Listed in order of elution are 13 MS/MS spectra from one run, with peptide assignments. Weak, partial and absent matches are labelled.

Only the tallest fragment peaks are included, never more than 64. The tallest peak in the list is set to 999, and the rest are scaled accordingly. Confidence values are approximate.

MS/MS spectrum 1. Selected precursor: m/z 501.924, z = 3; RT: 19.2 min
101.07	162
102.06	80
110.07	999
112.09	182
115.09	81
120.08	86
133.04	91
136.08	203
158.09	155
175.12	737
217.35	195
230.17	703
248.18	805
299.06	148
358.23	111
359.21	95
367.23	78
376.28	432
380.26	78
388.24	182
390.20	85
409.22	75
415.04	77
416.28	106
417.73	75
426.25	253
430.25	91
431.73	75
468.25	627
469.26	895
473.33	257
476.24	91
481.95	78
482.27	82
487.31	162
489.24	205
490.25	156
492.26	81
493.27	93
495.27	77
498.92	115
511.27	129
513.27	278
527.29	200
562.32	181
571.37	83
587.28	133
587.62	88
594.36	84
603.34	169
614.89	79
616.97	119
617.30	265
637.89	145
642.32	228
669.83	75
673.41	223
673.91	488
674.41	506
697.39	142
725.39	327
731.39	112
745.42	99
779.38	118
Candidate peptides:
* [+229.1629]-QFGYHDTPGPR [very strong]
Theoretical neutral mass: 1502.7469 Da; Intensity explained: 38%; Organism: Rattus norvegicus; Residues whose order the peaks leave open: F2-G3, P8-P10
Peaks accounted for: 175.12 = y1 | 426.25 = y4 | 527.29 = y5 | 642.32 = y6 | 779.38 = y7 | 390.20 = y7(2+) | 358.23 = b1 | 562.32 = b3 | 725.39 = b4 | 431.73 = b5(2+) | 489.24 = b6(2+) | 158.09 = y1-NH3 | 409.22 = y4-NH3 | 697.39 = a4 | 101.07 = immonium Q | 110.07 = immonium H | 112.09 = immonium R-NH3 | 120.08 = immonium F | 136.08 = immonium Y | 230.17 = whole tag

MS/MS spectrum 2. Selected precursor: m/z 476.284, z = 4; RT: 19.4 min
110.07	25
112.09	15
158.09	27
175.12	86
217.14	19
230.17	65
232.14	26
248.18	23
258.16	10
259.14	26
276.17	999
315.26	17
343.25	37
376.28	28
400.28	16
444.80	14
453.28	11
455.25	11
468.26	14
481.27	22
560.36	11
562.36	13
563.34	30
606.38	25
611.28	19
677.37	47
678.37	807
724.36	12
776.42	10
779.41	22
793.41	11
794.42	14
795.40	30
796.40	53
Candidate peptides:
* [+229.1629]-ANM[+15.9949]PSK[+229.1629]PAAPSK[+229.1629] [weak]
Peaks accounted for: 376.28 = y1 | 560.36 = y3 | 230.17 = whole tag

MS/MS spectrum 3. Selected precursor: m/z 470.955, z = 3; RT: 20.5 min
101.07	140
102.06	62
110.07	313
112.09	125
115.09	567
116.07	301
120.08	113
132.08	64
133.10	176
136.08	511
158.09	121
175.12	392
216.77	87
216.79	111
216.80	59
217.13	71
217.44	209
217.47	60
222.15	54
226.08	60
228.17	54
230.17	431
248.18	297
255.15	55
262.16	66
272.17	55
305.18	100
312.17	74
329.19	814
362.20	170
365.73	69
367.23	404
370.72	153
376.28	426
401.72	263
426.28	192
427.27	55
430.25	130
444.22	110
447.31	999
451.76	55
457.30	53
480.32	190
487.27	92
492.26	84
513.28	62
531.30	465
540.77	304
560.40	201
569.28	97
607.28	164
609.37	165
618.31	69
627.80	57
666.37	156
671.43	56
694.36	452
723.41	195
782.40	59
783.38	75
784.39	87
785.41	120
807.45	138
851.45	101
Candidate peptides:
* [+229.1629]-HLENQIAK[+229.1629] [very strong]
Theoretical neutral mass: 1409.8396 Da; Intensity explained: 33%; Organism: Rattus norvegicus; Residues whose order the peaks leave open: none
Peaks accounted for: 376.28 = y1 | 447.31 = y2 | 560.40 = y3 | 367.23 = b1 | 480.32 = b2 | 609.37 = b3 | 305.18 = b3(2+) | 723.41 = b4 | 362.20 = b4(2+) | 851.45 = b5 | 671.43 = y4-NH3 | 101.07 = immonium Q | 102.06 = immonium E | 110.07 = immonium H | 230.17 = whole tag

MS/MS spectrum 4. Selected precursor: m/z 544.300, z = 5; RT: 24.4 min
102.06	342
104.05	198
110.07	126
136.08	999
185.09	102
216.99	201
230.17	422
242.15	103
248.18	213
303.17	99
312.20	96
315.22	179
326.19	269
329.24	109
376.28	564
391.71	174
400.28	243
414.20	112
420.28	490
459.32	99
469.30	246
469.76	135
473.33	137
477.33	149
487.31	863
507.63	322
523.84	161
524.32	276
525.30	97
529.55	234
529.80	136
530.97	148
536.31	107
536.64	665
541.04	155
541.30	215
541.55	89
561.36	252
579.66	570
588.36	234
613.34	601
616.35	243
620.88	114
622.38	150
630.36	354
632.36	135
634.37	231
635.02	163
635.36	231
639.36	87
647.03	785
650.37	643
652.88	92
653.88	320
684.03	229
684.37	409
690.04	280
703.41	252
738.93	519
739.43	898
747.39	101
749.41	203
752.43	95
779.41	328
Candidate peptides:
* [+229.1629]-GLSYETTESPRPVGQAADRPK[+229.1629] [very strong]
Theoretical neutral mass: 2716.4550 Da; Intensity explained: 53%; Organism: Rattus norvegicus; Residues whose order the peaks leave open: G1-L2, P10-R11, P12-V13, G14-D18
Peaks accounted for: 376.28 = y1 | 473.33 = y2 | 315.22 = y3(2+) | 536.31 = y8(2+) | 634.37 = y10(2+) | 507.63 = y12(3+) | 536.64 = y13(3+) | 579.66 = y14(3+) | 613.34 = y15(3+) | 647.03 = y16(3+) | 690.04 = y17(3+) | 400.28 = b2 | 487.31 = b3 | 650.37 = b4 | 779.41 = b5 | 703.41 = y11-H2O(2+) | 752.43 = y12-NH3(2+) | 469.30 = b3-H2O | 632.36 = b4-H2O | 459.32 = a3 | 622.38 = a4 | 185.09 = internal-SP | 102.06 = immonium E | 136.08 = immonium Y | 230.17 = whole tag

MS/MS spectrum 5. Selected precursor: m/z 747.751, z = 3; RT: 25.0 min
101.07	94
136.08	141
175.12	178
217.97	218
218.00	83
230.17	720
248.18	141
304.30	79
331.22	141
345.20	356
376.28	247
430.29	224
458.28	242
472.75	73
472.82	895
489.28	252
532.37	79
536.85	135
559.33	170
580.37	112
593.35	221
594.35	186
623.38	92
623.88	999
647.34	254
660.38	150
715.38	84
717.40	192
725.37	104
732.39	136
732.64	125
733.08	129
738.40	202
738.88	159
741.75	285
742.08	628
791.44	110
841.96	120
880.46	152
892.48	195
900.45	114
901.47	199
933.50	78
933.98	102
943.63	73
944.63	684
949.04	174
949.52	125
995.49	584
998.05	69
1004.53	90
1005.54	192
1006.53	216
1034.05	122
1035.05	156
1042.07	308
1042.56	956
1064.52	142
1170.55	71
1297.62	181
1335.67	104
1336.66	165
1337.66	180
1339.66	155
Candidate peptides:
* [+229.1629]-DITTGYDSSQPNK[+229.1629]K[+229.1629] [very strong]
Theoretical neutral mass: 2240.2257 Da; Intensity explained: 55%; Residues whose order the peaks leave open: P11-K13
Peaks accounted for: 376.28 = y1 | 944.63 = y4 | 472.82 = y4(2+) | 536.85 = y5(2+) | 580.37 = y6(2+) | 623.88 = y7(2+) | 791.44 = y10(2+) | 841.96 = y11(2+) | 892.48 = y12(2+) | 949.04 = y13(2+) | 345.20 = b1 | 458.28 = b2 | 559.33 = b3 | 660.38 = b4 | 717.40 = b5 | 880.46 = b6 | 995.49 = b7 | 1297.62 = b10 | 1064.52 = b8-H2O | 430.29 = a2 | 741.75 = p-H2O(3+) | 742.08 = p-NH3(3+) | 101.07 = immonium Q | 136.08 = immonium Y | 230.17 = whole tag
Further peaks fit a co-eluting peptide: [+229.1629]-TVYPQADSNLR (2+, m/z 746.90): 175.12 = y1 | 489.28 = y4 | 593.35 = b3 | 900.45 = y8 | 1004.53 = b7

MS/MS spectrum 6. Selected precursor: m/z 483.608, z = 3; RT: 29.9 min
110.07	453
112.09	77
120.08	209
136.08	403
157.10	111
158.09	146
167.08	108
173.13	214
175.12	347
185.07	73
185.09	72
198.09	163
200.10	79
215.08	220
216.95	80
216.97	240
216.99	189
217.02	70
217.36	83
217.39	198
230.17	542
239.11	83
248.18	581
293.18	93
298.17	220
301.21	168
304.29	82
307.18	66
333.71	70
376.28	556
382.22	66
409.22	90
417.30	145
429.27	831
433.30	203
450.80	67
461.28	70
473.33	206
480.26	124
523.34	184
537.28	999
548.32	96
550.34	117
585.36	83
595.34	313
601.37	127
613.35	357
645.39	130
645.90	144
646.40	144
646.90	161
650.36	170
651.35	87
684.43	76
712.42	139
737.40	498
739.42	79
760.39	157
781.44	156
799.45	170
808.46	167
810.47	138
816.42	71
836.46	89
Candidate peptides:
* [+229.1629]-AQPSVSLGAAYR [very strong]
Theoretical neutral mass: 1447.7986 Da; Intensity explained: 46%; Organism: Rattus norvegicus; Residues whose order the peaks leave open: P3-S4, A10-Y11
Peaks accounted for: 175.12 = y1 | 409.22 = y3 | 480.26 = y4 | 537.28 = y5 | 650.36 = y6 | 737.40 = y7 | 836.46 = y8 | 301.21 = b1 | 429.27 = b2 | 613.35 = b4 | 712.42 = b5 | 799.45 = b6 | 158.09 = y1-NH3 | 595.34 = b4-H2O | 781.44 = b6-H2O | 585.36 = a4 | 684.43 = a5 | 200.10 = internal-GAA | 112.09 = immonium R-NH3 | 136.08 = immonium Y | 230.17 = whole tag

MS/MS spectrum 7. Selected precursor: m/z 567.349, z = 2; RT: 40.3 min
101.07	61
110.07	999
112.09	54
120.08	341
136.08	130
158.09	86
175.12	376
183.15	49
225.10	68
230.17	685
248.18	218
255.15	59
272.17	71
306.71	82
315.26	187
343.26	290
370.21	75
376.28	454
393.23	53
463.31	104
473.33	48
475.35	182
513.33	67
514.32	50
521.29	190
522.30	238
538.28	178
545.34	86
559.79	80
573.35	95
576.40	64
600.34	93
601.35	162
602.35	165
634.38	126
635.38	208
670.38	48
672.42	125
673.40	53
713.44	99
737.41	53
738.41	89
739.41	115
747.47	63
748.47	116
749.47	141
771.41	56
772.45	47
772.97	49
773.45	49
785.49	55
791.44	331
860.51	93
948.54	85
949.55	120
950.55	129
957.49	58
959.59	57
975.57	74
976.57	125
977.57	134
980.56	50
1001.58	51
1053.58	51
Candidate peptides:
* [+229.1629]-LPTTAFVR [strong]
Theoretical neutral mass: 1132.6807 Da; Intensity explained: 28%; Organism: Rattus norvegicus; Residues whose order the peaks leave open: P2-A5
Peaks accounted for: 175.12 = y1 | 791.44 = y7 | 343.26 = b1 | 713.44 = b5 | 860.51 = b6 | 158.09 = y1-NH3 | 315.26 = a1 | 112.09 = immonium R-NH3 | 120.08 = immonium F | 230.17 = whole tag

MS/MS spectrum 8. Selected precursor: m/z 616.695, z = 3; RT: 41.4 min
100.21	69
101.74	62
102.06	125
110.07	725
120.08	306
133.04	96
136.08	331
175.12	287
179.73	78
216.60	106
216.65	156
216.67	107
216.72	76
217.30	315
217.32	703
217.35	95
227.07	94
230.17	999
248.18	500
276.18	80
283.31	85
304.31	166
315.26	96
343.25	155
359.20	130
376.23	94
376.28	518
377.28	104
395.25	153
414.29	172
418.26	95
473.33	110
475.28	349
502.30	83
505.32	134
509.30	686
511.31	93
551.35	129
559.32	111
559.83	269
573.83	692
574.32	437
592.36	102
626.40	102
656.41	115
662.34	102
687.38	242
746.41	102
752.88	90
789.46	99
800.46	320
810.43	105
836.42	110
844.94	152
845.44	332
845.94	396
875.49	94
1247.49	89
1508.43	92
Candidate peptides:
* [+229.1629]-ALHLGNNVLQSLPSR [strong]
Theoretical neutral mass: 1847.0580 Da; Intensity explained: 28%; Organism: Rattus norvegicus; Residues whose order the peaks leave open: A1-L2, L4-N7, S11-L12, P13-S14
Peaks accounted for: 175.12 = y1 | 359.20 = y3 | 559.32 = y5 | 687.38 = y6 | 800.46 = y7 | 414.29 = b2 | 551.35 = b3 | 276.18 = b3(2+) | 475.28 = b7(2+) | 110.07 = immonium H | 230.17 = whole tag

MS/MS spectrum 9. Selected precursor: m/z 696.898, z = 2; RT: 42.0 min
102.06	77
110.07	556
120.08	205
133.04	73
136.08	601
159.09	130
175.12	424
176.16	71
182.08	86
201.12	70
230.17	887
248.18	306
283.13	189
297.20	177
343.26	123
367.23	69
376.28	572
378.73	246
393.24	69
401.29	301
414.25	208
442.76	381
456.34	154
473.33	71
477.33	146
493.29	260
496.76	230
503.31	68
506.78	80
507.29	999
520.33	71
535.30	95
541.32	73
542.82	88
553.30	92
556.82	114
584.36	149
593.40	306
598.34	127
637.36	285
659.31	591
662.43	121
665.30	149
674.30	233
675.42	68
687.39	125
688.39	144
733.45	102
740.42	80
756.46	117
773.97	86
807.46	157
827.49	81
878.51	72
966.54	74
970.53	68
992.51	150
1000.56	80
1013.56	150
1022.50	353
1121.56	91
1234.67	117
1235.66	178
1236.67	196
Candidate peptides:
* [+229.1629]-YTVFHDLIR [strong]
Theoretical neutral mass: 1391.7764 Da; Intensity explained: 30%; Organism: Rattus norvegicus; Residues whose order the peaks leave open: T2-F4, H5-D6
Peaks accounted for: 175.12 = y1 | 401.29 = y3 | 1000.56 = y8 | 393.24 = b1 | 740.42 = b4 | 992.51 = b6 | 496.76 = b6(2+) | 553.30 = b7(2+) | 688.39 = p-NH3(2+) | 110.07 = immonium H | 120.08 = immonium F | 136.08 = immonium Y | 230.17 = whole tag
Further peaks fit a co-eluting peptide: [+229.1629]-IQESYGDVYGIC[+57.0215]TK[+229.1629] (3+, m/z 697.70): 376.28 = y1 | 477.33 = y2 | 637.36 = y3 | 687.39 = b4 | 807.46 = y5 | 970.53 = y6 | 1022.50 = b7

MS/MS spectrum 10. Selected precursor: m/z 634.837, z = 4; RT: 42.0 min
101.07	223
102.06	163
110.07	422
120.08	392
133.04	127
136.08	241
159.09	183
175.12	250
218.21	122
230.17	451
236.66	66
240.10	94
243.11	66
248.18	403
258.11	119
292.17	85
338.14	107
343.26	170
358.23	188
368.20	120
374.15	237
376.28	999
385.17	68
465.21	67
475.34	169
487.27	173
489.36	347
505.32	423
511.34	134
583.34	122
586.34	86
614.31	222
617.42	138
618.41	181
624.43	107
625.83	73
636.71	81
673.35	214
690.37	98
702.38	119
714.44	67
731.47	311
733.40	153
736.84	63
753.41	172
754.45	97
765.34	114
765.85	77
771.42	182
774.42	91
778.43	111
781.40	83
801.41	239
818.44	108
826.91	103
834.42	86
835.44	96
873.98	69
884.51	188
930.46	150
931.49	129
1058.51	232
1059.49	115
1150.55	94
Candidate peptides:
* [+229.1629]-QPQTSLPGTEQFSGAC[+57.0215]LEK[+229.1629] [strong]
Theoretical neutral mass: 2535.3045 Da; Intensity explained: 36%; Organism: Rattus norvegicus; Residues whose order the peaks leave open: P2-Q3, T4-S5, P7-A15, C16-L17
Peaks accounted for: 376.28 = y1 | 505.32 = y2 | 778.43 = y4 | 826.91 = y13(2+) | 358.23 = b1 | 583.34 = b3 | 771.42 = b5 | 884.51 = b6 | 625.83 = y9-H2O(2+) | 753.41 = b5-H2O | 385.17 = internal-PGTE | 101.07 = immonium Q | 102.06 = immonium E | 120.08 = immonium F | 133.04 = immonium C(cam) | 230.17 = whole tag

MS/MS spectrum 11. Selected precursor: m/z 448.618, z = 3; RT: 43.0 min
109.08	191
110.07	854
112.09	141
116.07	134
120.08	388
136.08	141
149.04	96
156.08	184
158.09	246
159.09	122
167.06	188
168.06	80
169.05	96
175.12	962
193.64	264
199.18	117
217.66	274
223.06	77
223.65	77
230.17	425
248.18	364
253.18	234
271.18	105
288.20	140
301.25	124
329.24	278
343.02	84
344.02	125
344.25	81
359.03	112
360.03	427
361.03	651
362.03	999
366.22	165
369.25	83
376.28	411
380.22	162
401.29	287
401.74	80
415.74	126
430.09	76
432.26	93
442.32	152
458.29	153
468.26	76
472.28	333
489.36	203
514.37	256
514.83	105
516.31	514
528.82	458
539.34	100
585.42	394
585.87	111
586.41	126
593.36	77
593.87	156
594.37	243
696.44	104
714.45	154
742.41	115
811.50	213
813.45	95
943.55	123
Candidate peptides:
* [+229.1629]-RFPEALLLR [very strong]
Theoretical neutral mass: 1342.8288 Da; Intensity explained: 39%; Residues whose order the peaks leave open: none
Peaks accounted for: 175.12 = y1 | 288.20 = y2 | 401.29 = y3 | 514.37 = y4 | 714.45 = y6 | 811.50 = y7 | 193.64 = b1(2+) | 380.22 = b4(2+) | 415.74 = b5(2+) | 943.55 = b6 | 472.28 = b6(2+) | 528.82 = b7(2+) | 158.09 = y1-NH3 | 271.18 = y2-NH3 | 696.44 = y6-H2O | 516.31 = b2-NH3 | 742.41 = b4-NH3 | 813.45 = b5-NH3 | 112.09 = immonium R-NH3 | 120.08 = immonium F | 230.17 = whole tag

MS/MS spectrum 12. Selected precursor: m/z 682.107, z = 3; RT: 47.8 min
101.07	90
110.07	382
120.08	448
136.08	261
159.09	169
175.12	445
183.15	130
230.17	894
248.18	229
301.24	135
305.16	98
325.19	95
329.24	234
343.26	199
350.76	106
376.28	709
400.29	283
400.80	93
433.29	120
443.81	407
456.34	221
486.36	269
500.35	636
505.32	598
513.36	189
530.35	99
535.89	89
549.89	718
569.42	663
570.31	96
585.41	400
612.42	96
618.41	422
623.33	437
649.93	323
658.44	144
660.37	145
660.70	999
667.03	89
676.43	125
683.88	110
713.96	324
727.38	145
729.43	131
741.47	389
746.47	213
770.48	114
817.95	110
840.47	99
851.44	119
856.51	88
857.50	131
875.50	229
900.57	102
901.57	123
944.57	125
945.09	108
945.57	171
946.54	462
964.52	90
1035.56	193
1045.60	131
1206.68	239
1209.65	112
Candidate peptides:
* [+229.1629]-K[+229.1629]LVSIVAEQLEK[+229.1629] [very strong]
Theoretical neutral mass: 2043.2912 Da; Intensity explained: 46%; Organism: Rattus norvegicus; Residues whose order the peaks leave open: none
Peaks accounted for: 376.28 = y1 | 505.32 = y2 | 618.41 = y3 | 746.47 = y4 | 875.50 = y5 | 946.54 = y6 | 1045.60 = y7 | 729.43 = y11(2+) | 350.76 = b2(2+) | 400.29 = b3(2+) | 443.81 = b4(2+) | 500.35 = b5(2+) | 549.89 = b6(2+) | 585.41 = b7(2+) | 649.93 = b8(2+) | 713.96 = b9(2+) | 770.48 = b10(2+) | 857.50 = y5-H2O | 676.43 = p-NH3(3+) | 101.07 = immonium Q | 230.17 = whole tag

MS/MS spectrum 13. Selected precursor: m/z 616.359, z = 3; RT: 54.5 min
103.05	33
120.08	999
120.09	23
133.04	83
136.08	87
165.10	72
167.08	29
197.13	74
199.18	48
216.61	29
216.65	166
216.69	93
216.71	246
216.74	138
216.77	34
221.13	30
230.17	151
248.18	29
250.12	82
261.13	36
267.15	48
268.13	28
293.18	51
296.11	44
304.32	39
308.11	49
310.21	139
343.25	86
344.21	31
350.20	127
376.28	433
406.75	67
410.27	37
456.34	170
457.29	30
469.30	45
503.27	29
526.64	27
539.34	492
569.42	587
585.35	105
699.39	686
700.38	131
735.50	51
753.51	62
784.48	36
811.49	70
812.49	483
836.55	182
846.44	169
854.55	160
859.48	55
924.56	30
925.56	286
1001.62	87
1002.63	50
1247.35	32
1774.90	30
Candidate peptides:
* [+229.1629]-LLLPSTFFC[+57.0215]YK[+229.1629] [very strong]
Theoretical neutral mass: 1846.0469 Da; Intensity explained: 50%; Organism: Rattus norvegicus; Residues whose order the peaks leave open: P4-S5, F8-C9
Peaks accounted for: 376.28 = y1 | 539.34 = y2 | 846.44 = y4 | 343.25 = b1 | 456.34 = b2 | 569.42 = b3 | 753.51 = b5 | 854.55 = b6 | 1001.62 = b7 | 735.50 = b5-H2O | 836.55 = b6-H2O | 308.11 = internal-FC[+57.0215] | 120.08 = immonium F | 133.04 = immonium C(cam) | 136.08 = immonium Y | 230.17 = whole tag

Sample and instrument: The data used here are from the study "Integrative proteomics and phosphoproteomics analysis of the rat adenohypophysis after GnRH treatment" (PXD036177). This sample is of Rattus norvegicus origin. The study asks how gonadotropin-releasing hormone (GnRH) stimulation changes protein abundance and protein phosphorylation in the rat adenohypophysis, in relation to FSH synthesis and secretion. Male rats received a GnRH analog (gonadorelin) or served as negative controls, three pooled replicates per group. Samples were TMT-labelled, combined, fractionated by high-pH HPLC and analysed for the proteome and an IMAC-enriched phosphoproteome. Sample conditions: material: adenohypophysis; multiplexed conditions: negative control and GnRH (gonadorelin) treated. Enzyme: trypsin. Recorded with HCD fragmentation (instrument: Q Exactive HF).